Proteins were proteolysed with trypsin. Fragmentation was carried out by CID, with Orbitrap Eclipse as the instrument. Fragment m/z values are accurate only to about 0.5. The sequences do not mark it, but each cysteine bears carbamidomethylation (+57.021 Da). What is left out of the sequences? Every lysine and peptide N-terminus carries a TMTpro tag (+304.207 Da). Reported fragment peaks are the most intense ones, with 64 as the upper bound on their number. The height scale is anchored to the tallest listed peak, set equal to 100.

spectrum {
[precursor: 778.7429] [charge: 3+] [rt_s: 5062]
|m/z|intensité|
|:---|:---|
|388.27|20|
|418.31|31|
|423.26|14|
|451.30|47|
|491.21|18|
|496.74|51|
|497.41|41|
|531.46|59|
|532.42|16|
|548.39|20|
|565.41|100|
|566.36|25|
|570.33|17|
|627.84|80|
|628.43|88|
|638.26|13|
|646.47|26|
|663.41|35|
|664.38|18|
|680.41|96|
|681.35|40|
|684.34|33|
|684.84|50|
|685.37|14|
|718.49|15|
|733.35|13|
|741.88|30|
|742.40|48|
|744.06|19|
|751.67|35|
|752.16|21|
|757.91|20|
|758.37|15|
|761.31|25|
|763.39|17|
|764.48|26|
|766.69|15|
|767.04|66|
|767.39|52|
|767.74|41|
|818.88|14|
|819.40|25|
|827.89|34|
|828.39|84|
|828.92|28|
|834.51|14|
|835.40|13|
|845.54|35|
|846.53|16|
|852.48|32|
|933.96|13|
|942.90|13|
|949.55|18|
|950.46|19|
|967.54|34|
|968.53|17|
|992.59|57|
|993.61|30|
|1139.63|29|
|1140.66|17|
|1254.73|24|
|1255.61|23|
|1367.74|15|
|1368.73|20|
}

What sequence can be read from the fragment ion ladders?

The 3+ precursor ion, m/z 778.7429, has neutral mass 2333.207 Da.

y ladder, read from the C-terminal end, beginning with water plus a proton (19.018):
y1 451.30: +432.28 = K(+304.21)
y2 565.41: +114.11 = N
y3 680.41: +115.00 = D
y5 852.48: +172.07 = a gap (could be A + T, or D + G, in either order)
y6 967.54: +115.06 = D
Intact peptide (MH+) less the final y ion: 1366.67 = a stretch that the mass alone does not identify

The b ladder begins at 1.007 (a proton) and is read from the N-terminus:
b1 418.31: +417.30 = L/I with the terminal +304.21
b2 531.46: +113.15 = L/I
b3 646.47: +115.01 = D
b5 845.54: +199.07 = a gap (could be A + Q, in either order)
b6 992.59: +147.05 = a mass that would fit F, or M(+15.99)
b7 1139.63: +147.04 = F
b8 1254.73: +115.10 = D
b9 1367.74: +113.01 = L/I

Putting the steps together: LLD[gap 199.07][gap 147.05]FDLD[gap 172.07]DNK. This is not a full sequence. Leu and Ile weigh the same, so both are written L.

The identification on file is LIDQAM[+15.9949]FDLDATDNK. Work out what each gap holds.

199.07 = QA (calculated 199.096)
147.05 = M[+15.9949] (calculated 147.035)
172.07 = AT (calculated 172.085)
Whole peptide: calculated 2333.207 Da, measured 2333.207.

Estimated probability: 99%
Fragment assignments:
  451.30 y1
  565.41 y2
  680.41 y3
  852.48 y5
  967.54 y6
  418.31 b1
  531.46 b2
  646.47 b3
  845.54 b5
  992.59 b6
  1139.63 b7
  570.33 b7 2+
  1254.73 b8
  627.84 b8 2+
  1367.74 b9
  684.84 b9 2+
  741.88 b10 2+
  828.39 b12 2+
  548.39 y2-NH3
  763.39 y4-H2O
  764.48 y4-NH3
  834.51 y5-H2O
  949.55 y6-H2O
  532.42 b2 M+1
  566.36 y2 M+1
  681.35 y3 M+1
  846.53 b5 M+1
  968.53 y6 M+1
  993.61 b6 M+1
  1140.66 b7 M+1
  1255.61 b8 M+1